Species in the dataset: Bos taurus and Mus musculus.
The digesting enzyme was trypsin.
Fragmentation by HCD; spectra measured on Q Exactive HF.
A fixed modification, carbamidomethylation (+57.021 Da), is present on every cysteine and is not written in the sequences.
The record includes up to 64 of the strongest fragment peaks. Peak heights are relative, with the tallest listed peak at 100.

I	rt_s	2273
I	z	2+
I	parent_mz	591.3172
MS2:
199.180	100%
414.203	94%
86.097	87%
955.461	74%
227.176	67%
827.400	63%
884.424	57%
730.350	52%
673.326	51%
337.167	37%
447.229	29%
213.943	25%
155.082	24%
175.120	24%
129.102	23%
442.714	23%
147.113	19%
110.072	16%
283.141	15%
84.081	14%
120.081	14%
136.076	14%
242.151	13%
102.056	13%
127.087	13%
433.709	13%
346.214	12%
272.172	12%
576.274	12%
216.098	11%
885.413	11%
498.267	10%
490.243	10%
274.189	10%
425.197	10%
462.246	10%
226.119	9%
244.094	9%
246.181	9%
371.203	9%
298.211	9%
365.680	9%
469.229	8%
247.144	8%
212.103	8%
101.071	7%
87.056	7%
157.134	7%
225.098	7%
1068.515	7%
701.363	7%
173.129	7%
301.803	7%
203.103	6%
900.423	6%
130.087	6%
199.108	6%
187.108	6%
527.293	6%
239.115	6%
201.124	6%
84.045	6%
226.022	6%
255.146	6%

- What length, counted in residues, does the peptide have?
  13 residues long.

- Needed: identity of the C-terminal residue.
  The residue is arginine (R).

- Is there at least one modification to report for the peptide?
  Negative.

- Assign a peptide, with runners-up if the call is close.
  LLAGPGPEGGGTR
P(correct): 99%

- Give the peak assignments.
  [(84.045, "E-H2O immonium"), (86.097, "L/I immonium"), (102.056, "E immonium"), (127.087, "internal-GP-CO"), (155.082, "internal-GP"), (175.120, "y1"), (199.180, "a2"), (212.103, "internal-GPG"), (216.098, "internal-GGT"), (226.119, "internal-AGP"), (227.176, "b2"), (242.151, "internal-LAG"), (244.094, "internal-EGG"), (283.141, "internal-AGPG"), (298.211, "b3"), (337.167, "y7 2+"), (365.680, "y8 2+"), (414.203, "y9 2+"), (433.709, "y10-H2O 2+"), (442.714, "y10 2+"), (447.229, "y5"), (469.229, "y11-H2O 2+"), (576.274, "y6"), (673.326, "y7"), (730.350, "y8"), (827.400, "y9"), (884.424, "y10"), (955.461, "y11")]

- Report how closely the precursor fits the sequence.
  Compared with the calculated m/z (591.3173), the error amounts to -0.2 ppm.

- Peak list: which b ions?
  b2 and b3.